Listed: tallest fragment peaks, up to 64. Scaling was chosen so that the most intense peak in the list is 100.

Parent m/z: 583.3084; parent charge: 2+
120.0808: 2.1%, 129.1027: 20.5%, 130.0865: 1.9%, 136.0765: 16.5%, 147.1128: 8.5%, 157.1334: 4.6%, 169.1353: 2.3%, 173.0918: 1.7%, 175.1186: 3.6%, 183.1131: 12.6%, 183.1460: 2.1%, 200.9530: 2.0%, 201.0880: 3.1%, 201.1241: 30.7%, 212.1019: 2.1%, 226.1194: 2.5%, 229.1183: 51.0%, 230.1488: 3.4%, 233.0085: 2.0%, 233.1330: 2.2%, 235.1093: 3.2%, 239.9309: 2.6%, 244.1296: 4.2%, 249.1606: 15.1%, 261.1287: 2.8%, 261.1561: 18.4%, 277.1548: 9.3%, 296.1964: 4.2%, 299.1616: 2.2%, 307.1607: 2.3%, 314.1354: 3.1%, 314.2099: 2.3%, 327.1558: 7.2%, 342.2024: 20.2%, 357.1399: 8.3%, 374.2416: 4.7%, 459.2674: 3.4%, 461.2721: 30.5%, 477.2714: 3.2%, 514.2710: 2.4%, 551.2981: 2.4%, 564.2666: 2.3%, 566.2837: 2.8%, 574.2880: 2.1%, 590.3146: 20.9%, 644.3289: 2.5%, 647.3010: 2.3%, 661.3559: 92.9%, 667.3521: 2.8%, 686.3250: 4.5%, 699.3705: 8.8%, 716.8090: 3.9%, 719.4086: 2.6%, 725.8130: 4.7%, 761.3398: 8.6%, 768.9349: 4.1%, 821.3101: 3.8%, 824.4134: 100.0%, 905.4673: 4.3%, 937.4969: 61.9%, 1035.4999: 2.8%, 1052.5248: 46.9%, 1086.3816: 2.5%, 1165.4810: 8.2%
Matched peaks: 147.1128 -> y1, 261.1561 -> y2, 374.2416 -> y3, 461.2721 -> y4, 590.3146 -> y5, 661.3559 -> y6, 824.4134 -> y7, 937.4969 -> y8, 1052.5248 -> y9, 229.1183 -> b2, 342.2024 -> b3, 905.4673 -> b8, 129.1027 -> y1-H2O, 130.0865 -> y1-NH3, 244.1296 -> y2-NH3, 644.3289 -> y6-NH3, 1035.4999 -> y9-NH3, 201.1241 -> a2, 314.2099 -> a3, 173.0918 -> int(AE-CO), 201.0880 -> int(AE), 235.1093 -> int(YA), 249.1606 -> int(LY-CO), 277.1548 -> int(LY), 136.0765 -> imm. Y
Putative peptide: LDLYAESLNK (prob. 99%)
Chemical formula: C52H84N12O18 | Calculated monoisotopic mass: 1164.6027 Da | Error: -0.3 ppm | Backbone bonds with an ion: 9 of 9 | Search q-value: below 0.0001 | From protein: Beta-ureidopropionase (LOC113503346, A0A7E5WK12) | Protein's organism: Trichoplusia ni

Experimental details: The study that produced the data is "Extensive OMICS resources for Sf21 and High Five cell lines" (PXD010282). Species in the dataset: Spodoptera frugiperda and Trichoplusia ni. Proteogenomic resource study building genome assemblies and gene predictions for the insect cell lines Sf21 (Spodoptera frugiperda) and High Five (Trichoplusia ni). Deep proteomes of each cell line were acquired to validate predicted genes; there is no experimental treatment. Sample details: strain: High Five; material: cells; extract: tryptic peptides, high pH reversed-phase prefractionated; method: MaxQuant Andromeda peak list, HCD FTMS. Proteins were digested with trypsin. Peaks come from MaxQuant's processed lists, in which most multiply charged fragments are given as 1+.